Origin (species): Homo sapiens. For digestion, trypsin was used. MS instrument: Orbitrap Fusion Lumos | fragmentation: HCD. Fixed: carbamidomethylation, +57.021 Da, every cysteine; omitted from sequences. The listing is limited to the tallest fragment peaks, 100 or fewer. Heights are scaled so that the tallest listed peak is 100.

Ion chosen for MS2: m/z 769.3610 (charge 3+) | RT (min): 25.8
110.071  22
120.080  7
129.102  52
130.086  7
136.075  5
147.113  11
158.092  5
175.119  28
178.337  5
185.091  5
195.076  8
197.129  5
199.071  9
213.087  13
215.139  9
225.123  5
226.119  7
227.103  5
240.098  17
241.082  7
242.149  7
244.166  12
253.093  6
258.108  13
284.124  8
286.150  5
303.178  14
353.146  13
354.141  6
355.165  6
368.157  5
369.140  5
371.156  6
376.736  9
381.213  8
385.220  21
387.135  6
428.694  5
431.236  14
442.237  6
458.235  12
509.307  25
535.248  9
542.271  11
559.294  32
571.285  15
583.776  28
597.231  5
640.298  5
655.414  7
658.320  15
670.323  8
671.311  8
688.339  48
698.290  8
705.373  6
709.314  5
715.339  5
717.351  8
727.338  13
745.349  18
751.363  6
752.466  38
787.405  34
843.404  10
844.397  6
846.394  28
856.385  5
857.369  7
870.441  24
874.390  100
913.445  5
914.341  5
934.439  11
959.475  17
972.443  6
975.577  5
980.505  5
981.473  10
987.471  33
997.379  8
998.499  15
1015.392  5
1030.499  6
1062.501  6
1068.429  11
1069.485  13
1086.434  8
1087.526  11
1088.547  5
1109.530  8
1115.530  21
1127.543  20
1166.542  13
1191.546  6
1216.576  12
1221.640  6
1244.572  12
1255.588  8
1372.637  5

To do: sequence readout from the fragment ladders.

The precursor sits at m/z 769.3610 with charge 3+, so the neutral mass is 2305.061 Da.

y ions in order from the C-terminus, measured from water plus a proton (19.018):
y1 175.119: +156.101 = R
y2 303.178: +128.059 = Q
y3 431.236: +128.058 = Q
y4 559.294: +128.058 = Q
y5 688.339: +129.045 = E
y6 787.405: +99.066 = V
y7 934.439: +147.034 = M(+15.99)
y8 1062.501: +128.062 = Q
y9 1191.546: +129.045 = E
How far from the last y ion to MH+? 1114.52 = a stretch that the mass alone does not identify

Start at 1.007 (a proton) and follow the b series from the N-terminus:
b? 385.220: +384.213 = a stretch that the mass alone does not identify
b? 442.237: +57.017 = G
b? 571.285: +129.048 = E
b? 658.320: +87.035 = S
b? 745.349: +87.029 = S
b? 874.390: +129.041 = E
b? 987.471: +113.081 = L/I
b? 1115.530: +128.059 = Q
b? 1244.572: +129.042 = E
b? 1372.637: +128.065 = Q

Partial sequence: [384.213 Da]GESSELQEQM[+15.9949]VEQQQR. Any L could be I.

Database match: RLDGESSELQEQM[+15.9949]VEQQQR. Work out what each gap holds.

RLD weighs 384.212, for the gap of 384.213.
Total: 2305.060 Da calculated, 2305.061 Da from the precursor.

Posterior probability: 99%
Ions assigned:
158.092,y1-NH3
175.119,y1
240.098,QE-H2O internal
242.149,LQ internal
258.108,QE internal
303.178,y2
385.220,b3
428.694,b8-H2O^2+
431.236,y3
442.237,b4
542.271,y4-NH3
559.294,y4
571.285,b5
658.320,b6
670.323,y5-H2O
671.311,y5-NH3
688.339,y5
717.351,a7
727.338,b7-H2O
745.349,b7
787.405,y6
846.394,a8
856.385,b8-H2O
857.369,b8-NH3
870.441,y7-CH4SO
874.390,b8
934.439,y7
959.475,a9
987.471,b9
998.499,y8-CH4SO
1062.501,y8
1115.530,b10
1127.543,y9-CH4SO
1191.546,y9
1216.576,a11
1244.572,b11
1372.637,b12